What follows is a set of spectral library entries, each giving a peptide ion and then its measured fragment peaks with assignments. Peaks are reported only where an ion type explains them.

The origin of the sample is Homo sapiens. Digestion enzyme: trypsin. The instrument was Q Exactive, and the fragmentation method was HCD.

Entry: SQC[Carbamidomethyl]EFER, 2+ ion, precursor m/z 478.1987
112.087 <0.04> Imm-R-17
120.080 <0.12> Imm-F
133.043 <0.10> Imm-C(cam)
158.092 <0.07> y1-17
175.118 <0.31> y1
188.102 <0.04> a2
199.071 <0.11> b2-17
216.097 <0.52> b2
304.161 <0.08> y2
370.654 <0.04> y5^2+
376.127 <0.05> b3
425.678 <0.05> y6-18^2+
451.229 <0.17> y3
469.685 <0.16> parent-17^2+
580.271 <0.20> y4
723.277 <0.04> y5-17
740.301 <1.00> y5
851.332 <0.11> y6-17
Est. probability: 99%